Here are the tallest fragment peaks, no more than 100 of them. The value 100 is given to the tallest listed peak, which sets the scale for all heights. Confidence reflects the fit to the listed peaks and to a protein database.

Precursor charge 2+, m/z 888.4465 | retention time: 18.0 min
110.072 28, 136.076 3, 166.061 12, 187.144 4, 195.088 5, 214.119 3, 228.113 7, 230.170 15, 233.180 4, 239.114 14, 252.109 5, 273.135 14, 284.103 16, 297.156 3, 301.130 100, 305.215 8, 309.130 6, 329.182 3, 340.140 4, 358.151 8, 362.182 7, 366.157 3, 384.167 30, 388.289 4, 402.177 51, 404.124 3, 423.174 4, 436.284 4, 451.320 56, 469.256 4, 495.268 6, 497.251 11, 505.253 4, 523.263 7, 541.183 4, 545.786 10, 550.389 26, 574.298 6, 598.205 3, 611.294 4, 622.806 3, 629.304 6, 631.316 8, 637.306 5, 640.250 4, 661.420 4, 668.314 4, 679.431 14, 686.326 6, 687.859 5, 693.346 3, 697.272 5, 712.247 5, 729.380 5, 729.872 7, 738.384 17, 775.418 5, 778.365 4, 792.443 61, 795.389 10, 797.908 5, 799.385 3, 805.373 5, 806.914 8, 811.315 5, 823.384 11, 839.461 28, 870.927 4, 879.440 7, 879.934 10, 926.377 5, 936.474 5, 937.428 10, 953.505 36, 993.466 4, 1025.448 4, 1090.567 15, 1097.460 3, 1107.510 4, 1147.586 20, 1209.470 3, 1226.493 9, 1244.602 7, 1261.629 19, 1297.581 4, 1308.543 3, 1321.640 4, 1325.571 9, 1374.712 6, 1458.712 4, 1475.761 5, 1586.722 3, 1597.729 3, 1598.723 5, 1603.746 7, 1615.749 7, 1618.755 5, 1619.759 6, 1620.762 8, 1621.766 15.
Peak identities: y1 +K[+304.2071] at 451.320; y2 +V at 550.389; y3 +E at 679.431; y4 +C[+57.0215] at 839.461; y5 +N at 953.505; y6 +H at 1090.567; y6 2+ at 545.786; y7 +G at 1147.586; y7 2+ at 574.298; y8 +N at 1261.629; y8 2+ at 631.316; y9 +I at 1374.712; y9 2+ at 687.859; y10 +T at 1475.761; y10 2+ at 738.384; y11 2+ +H at 806.914; b2 +YH at 301.130; b3 +T at 402.177; b5 +IN at 629.304; b6 +G at 686.326; b7 +H at 823.384; b8 +N at 937.428; b9 +C[+57.0215] at 1097.460; b10 +E at 1226.493; b11 +V at 1325.571; y3-H2O at 661.420; y5-NH3 at 936.474; y8-NH3 at 1244.602; y8-NH3 2+ at 622.806; y10-H2O 2+ at 729.380; y10-NH3 2+ at 729.872; y11-H2O 2+ at 797.908; b3-H2O at 384.167; b4-H2O at 497.251; b5-H2O at 611.294; b6-H2O at 668.314; b7-H2O at 805.373; b10-NH3 at 1209.470; b11-NH3 at 1308.543; a2 at 273.135; a7 at 795.389; a11 at 1297.581; parent-H2O 2+ at 879.440; parent-NH3 2+ at 879.934; internal-GH at 195.088; internal-HT at 239.114; internal-HN at 252.109; internal-NGH at 309.130; internal-TIN at 329.182; internal-NC[+57.0215]E at 404.124; internal-NGHN at 423.174; internal-HNC[+57.0215]E at 541.183; imm(H) at 110.072; imm(Y) at 136.076; intact tag at 305.215
Putative peptide: YHTINGHNC[+57.0215]EVK[+304.2071] (prob. 99%)
Formula: C70[13C]7H119N21[15N]2O23S
Calculated mass: 1774.8745 Da
Error: +2.2 ppm
Share of listed intensity explained: 70%
Bond coverage: 11 of 11
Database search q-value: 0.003
Protein match: Heterogeneous nuclear ribonucleoprotein A3 (HNRNPA3, P51991)
Location: 188-199
Taxon: Homo sapiens
Measured neutral mass: 1774.878 Da

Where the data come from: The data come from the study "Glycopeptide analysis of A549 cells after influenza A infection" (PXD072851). The sample: organism: Homo sapiens; influenza A virus; strain: A549; material: cells; fraction: F14. Enzyme used for proteolysis: trypsin. Fragmentation mode: HCD.